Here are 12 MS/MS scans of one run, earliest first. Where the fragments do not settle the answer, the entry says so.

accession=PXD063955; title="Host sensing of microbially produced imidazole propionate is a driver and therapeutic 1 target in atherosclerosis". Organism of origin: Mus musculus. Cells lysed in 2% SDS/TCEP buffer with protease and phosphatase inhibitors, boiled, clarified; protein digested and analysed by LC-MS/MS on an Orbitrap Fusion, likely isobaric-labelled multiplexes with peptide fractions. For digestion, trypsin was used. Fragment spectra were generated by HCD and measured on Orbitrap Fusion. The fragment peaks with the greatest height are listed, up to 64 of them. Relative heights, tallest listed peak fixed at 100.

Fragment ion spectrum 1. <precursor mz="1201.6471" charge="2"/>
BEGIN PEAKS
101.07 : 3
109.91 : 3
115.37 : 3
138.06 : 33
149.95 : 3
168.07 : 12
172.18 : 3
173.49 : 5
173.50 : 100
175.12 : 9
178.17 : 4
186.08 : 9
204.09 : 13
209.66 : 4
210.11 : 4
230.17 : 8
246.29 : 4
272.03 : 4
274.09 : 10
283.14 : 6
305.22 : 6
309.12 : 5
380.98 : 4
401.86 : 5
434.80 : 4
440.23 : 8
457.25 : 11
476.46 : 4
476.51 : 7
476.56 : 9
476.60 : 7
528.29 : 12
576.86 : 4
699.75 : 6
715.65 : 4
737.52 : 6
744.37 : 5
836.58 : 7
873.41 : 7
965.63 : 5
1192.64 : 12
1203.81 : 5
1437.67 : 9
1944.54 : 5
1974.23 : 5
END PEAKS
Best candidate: (tmtpro)-K(tmtpro)VEYTLGEESEAPGQR selected as M+1
P(correct): 99%
Protein's organism: Mus musculus
Observed mass: 2401.280 Da (M+1 peak)
Residues the ladder does not order: Y4-E8, S10-E11, P13-Q15
Labelled peaks: prec-NH3++ at 1192.64 | y5+ at 528.29 | y4+ at 457.25 | y1+ at 175.12 | y4-NH3+ at 440.23 | b2+ at 836.58 | y8+ at 873.41 | b1+ at 737.52 | intact tag at 305.22 | int PGQ at 283.14 | b3+ at 965.63 | y7+ at 744.37

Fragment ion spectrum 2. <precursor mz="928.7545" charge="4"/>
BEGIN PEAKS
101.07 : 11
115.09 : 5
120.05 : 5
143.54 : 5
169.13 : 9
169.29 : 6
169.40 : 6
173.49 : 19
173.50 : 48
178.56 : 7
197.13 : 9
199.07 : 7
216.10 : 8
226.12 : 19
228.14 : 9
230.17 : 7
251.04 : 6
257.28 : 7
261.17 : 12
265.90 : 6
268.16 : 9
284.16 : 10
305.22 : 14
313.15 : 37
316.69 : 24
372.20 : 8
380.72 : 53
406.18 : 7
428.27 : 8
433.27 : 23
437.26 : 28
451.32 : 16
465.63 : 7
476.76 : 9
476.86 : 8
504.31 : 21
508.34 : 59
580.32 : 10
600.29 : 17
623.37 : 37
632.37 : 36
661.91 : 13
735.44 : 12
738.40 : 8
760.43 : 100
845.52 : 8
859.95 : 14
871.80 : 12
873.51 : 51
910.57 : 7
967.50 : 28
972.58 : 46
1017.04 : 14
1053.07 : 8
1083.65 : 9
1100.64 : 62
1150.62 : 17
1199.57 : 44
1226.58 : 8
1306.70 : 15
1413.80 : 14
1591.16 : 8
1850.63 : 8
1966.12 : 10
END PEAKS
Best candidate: (tmtpro)-QAQQIVQPQSPVAVSQSK(tmtpro)PGC(cam)FDN(deam)GK(tmtpro)
P(correct): 99%
Protein's organism: Mus musculus
Observed mass: 3710.989 Da
Residues the ladder does not order: P8-S10, P11-A13, S15-Q16, S17-K18, P19-F22
Labelled peaks: b4+ at 760.43 | b7+ at 1100.64 | y2+ at 508.34 | b5+ at 873.51 | b6+ at 972.58 | y8+ at 1199.57 | int PQS at 313.15 | y3+ at 623.37 | b3+ at 632.37 | y12++ at 967.50 | b1+ at 433.27 | b2+ at 504.31 | int QP at 226.12 | y8++ at 600.29 | y16++ at 1150.62 | y1+ at 451.32 | y19++ at 1306.70 | y10++ at 859.95 | y13++ at 1017.04 | intact tag at 305.22 | int SQSK(tmtpro) at 735.44 | immonium Q at 101.07 | int SPV at 284.16 | int PV at 197.13 | int PVA at 268.16 | int PV-CO at 169.13 | int VQ at 228.14 | a5+ at 845.52 | int QS at 216.10 | y4+ at 738.40

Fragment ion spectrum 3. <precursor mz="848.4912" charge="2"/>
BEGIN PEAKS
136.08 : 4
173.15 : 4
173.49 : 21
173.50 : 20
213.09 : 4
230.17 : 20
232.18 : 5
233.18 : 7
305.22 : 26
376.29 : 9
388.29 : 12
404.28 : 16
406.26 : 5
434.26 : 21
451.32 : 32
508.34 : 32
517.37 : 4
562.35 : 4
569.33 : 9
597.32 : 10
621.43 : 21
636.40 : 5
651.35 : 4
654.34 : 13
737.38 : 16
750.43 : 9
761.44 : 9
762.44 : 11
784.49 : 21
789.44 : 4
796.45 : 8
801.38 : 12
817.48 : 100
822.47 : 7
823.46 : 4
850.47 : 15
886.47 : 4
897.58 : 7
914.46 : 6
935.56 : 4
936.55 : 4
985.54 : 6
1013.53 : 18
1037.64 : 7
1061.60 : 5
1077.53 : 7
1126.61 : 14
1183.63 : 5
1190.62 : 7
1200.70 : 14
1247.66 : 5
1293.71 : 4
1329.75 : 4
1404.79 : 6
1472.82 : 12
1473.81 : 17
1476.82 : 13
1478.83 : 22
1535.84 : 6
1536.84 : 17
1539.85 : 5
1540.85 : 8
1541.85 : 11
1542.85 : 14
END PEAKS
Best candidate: (tmtpro)-VLEDLGEGQK(tmtpro)
P(correct): 85%
Alternatives: none of these, 15%
Protein's organism: Mus musculus
Observed mass: 1694.968 Da
Residues the ladder does not order: E3-D4, G6-E7, G8-Q9
Labelled peaks: y1+ at 451.32 | intact tag at 305.22 | b1+ at 404.28 | b4+ at 761.44 | a1+ at 376.29 | y5+ at 822.47 | y3+ at 636.40 | y2-NH3+ at 562.35 | y6+ at 935.56 | b2+ at 517.37

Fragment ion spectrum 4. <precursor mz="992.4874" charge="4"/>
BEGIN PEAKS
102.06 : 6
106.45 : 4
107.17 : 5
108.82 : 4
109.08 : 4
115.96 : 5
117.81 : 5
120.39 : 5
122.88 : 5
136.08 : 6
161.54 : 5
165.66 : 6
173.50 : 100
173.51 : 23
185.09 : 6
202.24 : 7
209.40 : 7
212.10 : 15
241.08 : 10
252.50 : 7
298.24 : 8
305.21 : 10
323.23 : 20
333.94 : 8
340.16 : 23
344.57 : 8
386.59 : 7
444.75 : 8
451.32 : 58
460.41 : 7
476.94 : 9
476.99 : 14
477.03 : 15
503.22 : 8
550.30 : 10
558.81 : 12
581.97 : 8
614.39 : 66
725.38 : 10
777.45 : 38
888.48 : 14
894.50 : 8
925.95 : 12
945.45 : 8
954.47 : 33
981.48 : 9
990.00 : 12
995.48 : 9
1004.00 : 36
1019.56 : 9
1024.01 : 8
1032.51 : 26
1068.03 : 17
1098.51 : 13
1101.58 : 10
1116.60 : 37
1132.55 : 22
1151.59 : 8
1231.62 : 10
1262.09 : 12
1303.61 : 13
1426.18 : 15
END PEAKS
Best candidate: (tmtpro)-QLN(-nh3)QTASAPNHTADNGVGAEEETLDPNQYYK(tmtpro)
P(correct): 15%
Alternatives: (tmtpro)-Q(-nh3)LNQTASAPNHTADNGVGAEEETLDPNQYYK(tmtpro), 10%; (tmtpro)-QLNQ(-nh3)TASAPNHTADNGVGAEEETLDPNQYYK(tmtpro), 10%; (tmtpro)-QLNQTASAPN(-nh3)HTADNGVGAEEETLDPNQYYK(tmtpro), 5%; none of these, 60%
Observed mass: 3965.920 Da
Labelled peaks, assuming the first: y2+ at 614.39 | y1+ at 451.32 | y3+ at 777.45 | y6+ at 1116.60 | b17++ at 1004.00 | b16++ at 954.47 | b18++ at 1032.51 | int PNQ at 340.16 | b20++ at 1132.55 | b19++ at 1068.03 | b25++ at 1426.18 | int PN at 212.10 | y4-NH3+ at 888.48 | b23-NH3++ at 1303.61 | b15++ at 925.95 | y6++ at 558.81 | b8+ at 1101.58 | b11++ at 725.38 | intact tag at 305.21 | y6-NH3++ at 550.30 | b17-NH3++ at 995.48 | y5+ at 1019.56 | b18-NH3++ at 1024.01 | y4-NH3++ at 444.75 | immonium Y at 136.08 | immonium E at 102.06

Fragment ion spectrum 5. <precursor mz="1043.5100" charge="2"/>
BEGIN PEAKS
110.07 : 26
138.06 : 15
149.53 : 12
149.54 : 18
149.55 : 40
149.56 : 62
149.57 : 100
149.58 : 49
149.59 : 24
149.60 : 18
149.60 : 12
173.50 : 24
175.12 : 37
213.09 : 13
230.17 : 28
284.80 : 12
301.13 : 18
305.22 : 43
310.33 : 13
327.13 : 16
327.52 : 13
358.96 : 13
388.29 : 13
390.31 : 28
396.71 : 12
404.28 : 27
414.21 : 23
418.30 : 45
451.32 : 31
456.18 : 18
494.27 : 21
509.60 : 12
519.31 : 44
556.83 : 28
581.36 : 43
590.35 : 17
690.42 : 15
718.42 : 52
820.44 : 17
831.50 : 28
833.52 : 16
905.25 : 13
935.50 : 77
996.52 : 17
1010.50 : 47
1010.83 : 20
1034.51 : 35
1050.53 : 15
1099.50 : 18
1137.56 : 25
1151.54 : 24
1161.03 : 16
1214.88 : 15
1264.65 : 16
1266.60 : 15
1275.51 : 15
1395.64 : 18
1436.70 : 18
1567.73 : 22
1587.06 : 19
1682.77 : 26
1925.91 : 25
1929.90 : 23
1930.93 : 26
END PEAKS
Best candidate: (tmtpro)-VDATEESDLAQQ(deam)YGVR
P(correct): 55%
Alternatives: (tmtpro)-VDATEESDLAQ(deam)QYGVR, 35%
Protein's organism: Mus musculus
Observed mass: 2085.005 Da
Labelled peaks, assuming the first: y8+ at 935.50 | b2+ at 519.31 | intact tag at 305.22 | y1+ at 175.12 | prec-H2O++ at 1034.51 | b1+ at 404.28 | y15+ at 1682.77 | y10+ at 1137.56 | b8+ at 1151.54 | y14+ at 1567.73 | y4+ at 494.27 | y12+ at 1395.64 | b5+ at 820.44 | b3+ at 590.35 | y11+ at 1266.60 | y9+ at 1050.53

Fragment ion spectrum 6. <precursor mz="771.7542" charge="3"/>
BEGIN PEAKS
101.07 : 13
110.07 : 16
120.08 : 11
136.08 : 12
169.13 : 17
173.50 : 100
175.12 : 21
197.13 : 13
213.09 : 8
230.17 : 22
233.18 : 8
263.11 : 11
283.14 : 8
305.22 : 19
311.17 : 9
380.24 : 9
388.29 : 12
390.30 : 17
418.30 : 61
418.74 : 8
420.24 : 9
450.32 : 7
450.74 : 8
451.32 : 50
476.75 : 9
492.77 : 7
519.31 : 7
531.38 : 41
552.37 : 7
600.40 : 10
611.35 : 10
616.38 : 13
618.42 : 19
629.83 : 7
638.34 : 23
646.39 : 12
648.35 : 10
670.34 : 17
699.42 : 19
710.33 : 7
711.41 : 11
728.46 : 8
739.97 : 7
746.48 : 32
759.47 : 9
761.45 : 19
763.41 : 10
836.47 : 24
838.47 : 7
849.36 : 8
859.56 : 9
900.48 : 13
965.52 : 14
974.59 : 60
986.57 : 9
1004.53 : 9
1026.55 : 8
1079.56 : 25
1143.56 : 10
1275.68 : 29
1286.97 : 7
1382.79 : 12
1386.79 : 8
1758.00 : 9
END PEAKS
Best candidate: (tmtpro)-IISQLDPVNEHM(ox)LNTIR
P(correct): 99%
Protein's organism: Mus musculus
Observed mass: 2312.241 Da
Residues the ladder does not order: P7-V8, N9-E10, L13-I16
Labelled peaks: b1+ at 418.30 | b6+ at 974.59 | b2+ at 531.38 | b4+ at 746.48 | y11-CH4SO+ at 1275.68 | y9-CH4SO+ at 1079.56 | y7-CH4SO+ at 836.47 | y11-CH4SO++ at 638.34 | y1+ at 175.12 | intact tag at 305.22 | b3+ at 618.42 | y6-CH4SO+ at 699.42 | y11++ at 670.34 | a1+ at 390.30 | immonium H at 110.07 | y8-CH4SO+ at 965.52 | y7+ at 900.48 | immonium Q at 101.07 | y5+ at 616.38 | y9+ at 1143.56 | b3-H2O+ at 600.40 | y6+ at 763.41 | b5+ at 859.56 | b15-H2O++ at 1004.53 | int PVN at 311.17 | y7-CH4SO++ at 418.74 | y7++ at 450.74 | b4-H2O+ at 728.46

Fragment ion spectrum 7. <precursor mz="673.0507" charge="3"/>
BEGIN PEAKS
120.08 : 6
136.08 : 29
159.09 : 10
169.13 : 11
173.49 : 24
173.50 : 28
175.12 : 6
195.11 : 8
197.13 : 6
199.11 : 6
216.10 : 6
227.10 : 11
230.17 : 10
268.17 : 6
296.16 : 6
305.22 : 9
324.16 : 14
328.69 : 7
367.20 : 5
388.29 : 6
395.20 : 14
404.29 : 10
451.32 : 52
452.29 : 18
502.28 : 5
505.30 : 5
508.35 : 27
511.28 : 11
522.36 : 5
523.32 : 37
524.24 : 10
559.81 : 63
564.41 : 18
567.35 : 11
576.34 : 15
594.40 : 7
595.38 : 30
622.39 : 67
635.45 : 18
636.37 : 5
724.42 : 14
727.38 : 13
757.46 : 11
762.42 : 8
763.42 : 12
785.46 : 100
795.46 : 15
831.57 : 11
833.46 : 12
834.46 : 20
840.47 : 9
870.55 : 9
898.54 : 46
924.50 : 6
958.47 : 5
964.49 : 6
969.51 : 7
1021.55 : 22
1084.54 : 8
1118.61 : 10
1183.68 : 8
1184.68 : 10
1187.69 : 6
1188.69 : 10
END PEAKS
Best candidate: (tmtpro)-VYC(cam)LEDTPVALK(tmtpro) selected as M+1
P(correct): 99%
Protein's organism: Mus musculus
Observed mass: 2016.130 Da (M+1 peak)
Residues the ladder does not order: P8-V9
Labelled peaks: y1+ at 451.32 | immonium Y at 136.08 | y2+ at 564.41 | y3+ at 635.45 | b3+ at 727.38 | y5+ at 831.57 | b2+ at 567.35 | b1+ at 404.29 | intact tag at 305.22 | b4+ at 840.47 | b6+ at 1084.54 | b5+ at 969.51

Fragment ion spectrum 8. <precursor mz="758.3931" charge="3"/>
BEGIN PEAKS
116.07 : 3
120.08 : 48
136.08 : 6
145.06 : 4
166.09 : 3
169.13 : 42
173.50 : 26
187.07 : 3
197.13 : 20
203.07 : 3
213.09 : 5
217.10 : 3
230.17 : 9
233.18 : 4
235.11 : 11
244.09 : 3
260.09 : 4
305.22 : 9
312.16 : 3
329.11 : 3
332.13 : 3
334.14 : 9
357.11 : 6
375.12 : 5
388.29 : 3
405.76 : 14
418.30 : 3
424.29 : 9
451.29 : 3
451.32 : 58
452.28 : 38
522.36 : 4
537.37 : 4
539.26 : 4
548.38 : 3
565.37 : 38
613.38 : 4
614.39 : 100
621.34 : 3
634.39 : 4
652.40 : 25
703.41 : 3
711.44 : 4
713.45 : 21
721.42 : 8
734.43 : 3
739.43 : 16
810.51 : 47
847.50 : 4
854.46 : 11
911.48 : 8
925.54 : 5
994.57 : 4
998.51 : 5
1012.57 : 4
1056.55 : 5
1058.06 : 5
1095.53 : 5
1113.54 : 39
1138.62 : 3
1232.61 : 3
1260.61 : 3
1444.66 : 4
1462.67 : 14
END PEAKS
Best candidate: (tmtpro)-FISSN(deam)GSDFSDPVYK(tmtpro) selected as M+1
P(correct): 90%
Protein's organism: Mus musculus
Observed mass: 2272.157 Da (M+1 peak)
Residues the ladder does not order: none
Labelled peaks: y2+ at 614.39 | y1+ at 451.32 | immonium F at 120.08 | y4+ at 810.51 | int PV-CO at 169.13 | b8+ at 1113.54 | b1+ at 452.28 | b2+ at 565.37 | b3+ at 652.40 | y3+ at 713.45 | int PV at 197.13 | b4+ at 739.43 | y4++ at 405.76 | b11+ at 1462.67 | b5+ at 854.46 | int FS at 235.11 | a1+ at 424.29 | intact tag at 305.22 | b4-H2O+ at 721.42 | b6+ at 911.48 | immonium Y at 136.08 | int N(deam)GSD at 375.12 | b7+ at 998.51 | int DP at 213.09 | y5+ at 925.54 | b8-H2O+ at 1095.53 | a2+ at 537.37 | b3-H2O+ at 634.39 | b11-H2O+ at 1444.66 | a4+ at 711.44 | int GS at 145.06 | int SN(deam)G at 260.09 | y6+ at 1012.57 | int SN(deam) at 203.07 | int DPV at 312.16 | b9+ at 1260.61 | int FS-H2O at 217.10

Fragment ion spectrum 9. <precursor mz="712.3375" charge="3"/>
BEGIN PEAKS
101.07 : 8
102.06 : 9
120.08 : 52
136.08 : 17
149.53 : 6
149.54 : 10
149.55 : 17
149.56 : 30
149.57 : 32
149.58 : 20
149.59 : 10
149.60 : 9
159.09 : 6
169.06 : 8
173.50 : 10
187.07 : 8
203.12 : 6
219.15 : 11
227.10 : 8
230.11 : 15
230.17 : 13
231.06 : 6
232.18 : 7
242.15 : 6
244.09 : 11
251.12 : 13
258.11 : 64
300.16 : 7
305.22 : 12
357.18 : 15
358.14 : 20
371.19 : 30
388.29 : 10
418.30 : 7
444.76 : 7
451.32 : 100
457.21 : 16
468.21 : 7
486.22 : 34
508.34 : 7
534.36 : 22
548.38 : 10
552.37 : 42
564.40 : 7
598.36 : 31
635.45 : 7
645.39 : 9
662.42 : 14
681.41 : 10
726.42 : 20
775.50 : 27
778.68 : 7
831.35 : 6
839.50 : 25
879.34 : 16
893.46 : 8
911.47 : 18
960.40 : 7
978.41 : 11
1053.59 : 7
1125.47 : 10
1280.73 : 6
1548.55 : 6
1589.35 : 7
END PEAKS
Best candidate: FMQDPMEVFVDDETK(tmtpro)
P(correct): 99%
Protein's organism: Mus musculus
Observed mass: 2133.991 Da
Residues the ladder does not order: F1-E7
Labelled peaks: y1+ at 451.32 | immonium F at 120.08 | y2+ at 552.37 | y2-H2O+ at 534.36 | int PME at 358.14 | y5+ at 911.47 | b7+ at 879.34 | int PMEV at 457.21 | a2+ at 251.12 | intact tag at 305.22 | b8+ at 978.41 | y3+ at 681.41 | b9+ at 1125.47 | immonium E at 102.06 | immonium Q at 101.07 | y5-H2O+ at 893.46 | b8-H2O+ at 960.40

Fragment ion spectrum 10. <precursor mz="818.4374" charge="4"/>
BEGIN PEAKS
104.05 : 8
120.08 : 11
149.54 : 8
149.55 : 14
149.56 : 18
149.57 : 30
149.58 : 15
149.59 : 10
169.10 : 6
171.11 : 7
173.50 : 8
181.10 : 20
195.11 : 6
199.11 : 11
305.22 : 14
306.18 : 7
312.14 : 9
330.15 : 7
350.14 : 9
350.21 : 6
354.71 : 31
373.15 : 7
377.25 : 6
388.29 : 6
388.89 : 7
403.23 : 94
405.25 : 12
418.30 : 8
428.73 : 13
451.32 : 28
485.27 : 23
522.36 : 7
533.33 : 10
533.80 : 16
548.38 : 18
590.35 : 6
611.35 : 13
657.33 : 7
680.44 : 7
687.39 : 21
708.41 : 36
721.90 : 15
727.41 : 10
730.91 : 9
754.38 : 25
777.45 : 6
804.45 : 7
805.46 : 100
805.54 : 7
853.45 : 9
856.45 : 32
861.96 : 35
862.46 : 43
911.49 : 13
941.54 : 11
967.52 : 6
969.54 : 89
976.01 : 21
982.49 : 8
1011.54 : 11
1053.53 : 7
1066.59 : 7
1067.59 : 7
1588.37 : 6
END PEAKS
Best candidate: (tmtpro)-LDGHELPPPISFDVEAPTMLPPC(cam)K(tmtpro) selected as M+2
P(correct): 99%
Protein's organism: Mus musculus
Observed mass: 3269.720 Da (M+2 peak)
Residues the ladder does not order: P8-I10, P17-L20
Labelled peaks: y4+ at 805.46 | y4++ at 403.23 | b6+ at 969.54 | b13++ isotope at 862.46 | y3+ at 708.41 | b13++ at 861.96 | b5+ at 856.45 | y3++ at 354.71 | y1+ at 451.32 | b6++ at 485.27 | b10++ at 687.39 | b15++ at 976.01 | int PT-H2O at 181.10 | b7++ at 533.80 | b11-H2O++ at 721.90 | intact tag at 305.22 | b14++ at 911.49 | b5++ at 428.73 | y2+ at 611.35 | int LPPP at 405.25 | b16++ at 1011.54 | a6+ at 941.54 | immonium F at 120.08 | int PT at 199.11 | b4+ at 727.41 | b2+ at 533.33 | int SFD at 350.14 | b11++ at 730.91 | int PTM-H2O at 312.14 | immonium M at 104.05 | b1+ at 418.30 | b7+ isotope at 1067.59 | b12++ at 804.45 | b7+ at 1066.59 | y2++ at 306.18 | int PT-CO at 171.11 | int PTM at 330.15 | int PPISFD at 657.33 | b3+ at 590.35 | int PP at 195.11 | int AP at 169.10

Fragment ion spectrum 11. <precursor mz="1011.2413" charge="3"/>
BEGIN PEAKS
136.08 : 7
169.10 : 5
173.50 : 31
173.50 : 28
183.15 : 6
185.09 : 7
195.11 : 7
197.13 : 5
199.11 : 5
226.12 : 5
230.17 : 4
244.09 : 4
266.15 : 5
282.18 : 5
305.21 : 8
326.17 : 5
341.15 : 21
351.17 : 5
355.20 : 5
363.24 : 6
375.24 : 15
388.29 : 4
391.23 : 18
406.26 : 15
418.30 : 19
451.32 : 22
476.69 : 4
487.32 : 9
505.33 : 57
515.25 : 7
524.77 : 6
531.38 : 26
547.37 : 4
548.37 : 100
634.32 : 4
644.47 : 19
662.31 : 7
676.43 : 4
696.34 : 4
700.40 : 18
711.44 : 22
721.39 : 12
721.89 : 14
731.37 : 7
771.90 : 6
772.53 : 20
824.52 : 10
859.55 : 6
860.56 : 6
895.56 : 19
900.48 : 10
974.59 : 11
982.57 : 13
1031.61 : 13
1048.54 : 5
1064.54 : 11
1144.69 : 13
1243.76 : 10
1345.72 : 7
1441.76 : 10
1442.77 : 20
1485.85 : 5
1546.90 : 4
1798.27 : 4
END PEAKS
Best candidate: (tmtpro)-LIIQSN(deam)GLVTTTPTSTQFLYPK(tmtpro)
P(correct): 99%
Protein's organism: Mus musculus
Observed mass: 3030.702 Da
Residues the ladder does not order: P13-F18
Labelled peaks: y2+ at 548.37 | b2+ at 531.38 | y1+ at 451.32 | y3+ at 711.44 | b4+ at 772.53 | b1+ at 418.30 | b3+ at 644.47 | b7+ at 1031.61 | b8+ at 1144.69 | b6+ at 974.59 | b9+ at 1243.76 | y4+ at 824.52 | intact tag at 305.21 | int PTSTQ at 515.25 | immonium Y at 136.08 | int PTSTQF at 662.31 | b5+ isotope at 860.56 | b5+ at 859.55 | b12+ at 1546.90

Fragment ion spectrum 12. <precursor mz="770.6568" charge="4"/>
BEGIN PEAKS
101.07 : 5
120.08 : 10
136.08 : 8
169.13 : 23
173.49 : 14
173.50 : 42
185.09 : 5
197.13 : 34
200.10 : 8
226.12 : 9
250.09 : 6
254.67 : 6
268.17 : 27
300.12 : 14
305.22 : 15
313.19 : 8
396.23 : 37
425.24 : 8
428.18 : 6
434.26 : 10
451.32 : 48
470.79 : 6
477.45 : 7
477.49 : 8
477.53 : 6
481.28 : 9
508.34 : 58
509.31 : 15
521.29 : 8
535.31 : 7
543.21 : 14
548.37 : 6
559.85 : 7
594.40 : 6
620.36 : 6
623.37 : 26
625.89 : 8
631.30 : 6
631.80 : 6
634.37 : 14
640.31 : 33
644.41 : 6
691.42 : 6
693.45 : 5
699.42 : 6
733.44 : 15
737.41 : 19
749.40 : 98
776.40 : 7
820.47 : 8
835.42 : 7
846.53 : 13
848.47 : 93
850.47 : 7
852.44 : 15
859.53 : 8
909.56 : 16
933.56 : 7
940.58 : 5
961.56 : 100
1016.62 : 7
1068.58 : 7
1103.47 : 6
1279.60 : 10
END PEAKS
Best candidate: (tmtpro)-ESLDVIPVAQLLSMPSDQDNN(deam)GK(tmtpro)
P(correct): 99%
Protein's organism: Mus musculus
Observed mass: 3078.598 Da
Residues the ladder does not order: P7-M14, P15-Q18
Labelled peaks: b6+ at 961.56 | b4+ at 749.40 | b5+ at 848.47 | y2+ at 508.34 | y1+ at 451.32 | int PVAQ at 396.23 | int PV at 197.13 | y9++ at 640.31 | int PVA at 268.17 | y3+ at 623.37 | int PV-CO at 169.13 | y4+ at 737.41 | y5+ at 852.44 | int PVAQL at 509.31 | intact tag at 305.22 | b3+ at 634.37 | int PSD at 300.12 | int PSDQD at 543.21 | y9+ at 1279.60 | b1+ at 434.26 | int AQ at 200.10 | int DVIP at 425.24 | b2+ at 521.29 | a5+ at 820.47 | int AQL at 313.19 | y5-NH3+ at 835.42 | a6+ at 933.56 | int PSDQ at 428.18 | y9-NH3++ at 631.80 | y9-H2O++ at 631.30 | y2++ at 254.67 | immonium Q at 101.07 | int PS at 185.09